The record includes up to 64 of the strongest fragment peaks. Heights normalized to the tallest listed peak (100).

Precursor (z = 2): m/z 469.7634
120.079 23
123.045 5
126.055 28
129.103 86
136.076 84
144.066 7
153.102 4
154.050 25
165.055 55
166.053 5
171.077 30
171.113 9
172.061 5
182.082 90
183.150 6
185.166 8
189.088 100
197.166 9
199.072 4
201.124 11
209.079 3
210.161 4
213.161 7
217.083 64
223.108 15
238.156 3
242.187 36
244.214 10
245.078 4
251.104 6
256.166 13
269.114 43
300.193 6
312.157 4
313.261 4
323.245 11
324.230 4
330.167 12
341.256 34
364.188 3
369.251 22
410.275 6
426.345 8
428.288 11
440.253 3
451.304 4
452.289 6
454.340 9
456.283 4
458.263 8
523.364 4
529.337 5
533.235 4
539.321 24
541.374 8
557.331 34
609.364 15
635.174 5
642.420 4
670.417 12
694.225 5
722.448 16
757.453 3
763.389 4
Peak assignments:
m/z 136.076: imm Y
m/z 182.082: y1
m/z 185.166: int. VL-CO
m/z 189.088: a2
m/z 199.072: b2-H2O
m/z 201.124: int. LS
m/z 213.161: int. VL
m/z 217.083: b2
m/z 242.187: int. LK
m/z 251.104: y2-H2O
m/z 269.114: y2
m/z 300.193: int. VLS
m/z 312.157: b3-H2O
m/z 330.167: b3
m/z 341.256: int. LKV
m/z 364.188: y3-H2O
m/z 428.288: int. KVLS
m/z 440.253: b4-H2O
m/z 454.340: int. LKVL
m/z 458.263: b4
m/z 529.337: a5
m/z 539.321: b5-H2O
m/z 557.331: b5
m/z 609.364: y5
m/z 642.420: a6
m/z 670.417: b6
m/z 722.448: y6
m/z 757.453: b7
Candidate: SELKVLSY
Conf.: 0.99
Modified residues: none
Monoisotopic mass: 937.5120 Da
Explained intensity: 60%
Bonds covered: 6 of 7
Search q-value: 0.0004
Source protein: Mast/stem cell growth factor receptor Kit (KIT, P10721)
Location: 639-646
Precursor neutral mass: 937.512 Da
Order not shown by the fragments: S1-E2

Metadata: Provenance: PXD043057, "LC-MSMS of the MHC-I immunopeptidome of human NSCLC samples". This one is from Homo sapiens. Sample conditions: material: lung tumor tissue; clinical group: non-small cell lung carcinoma; extract: MHC class I immunoprecipitation (W6/32), eluted peptides. The peptides were analyzed without enzymatic digestion. The spectra were recorded on orbitrap.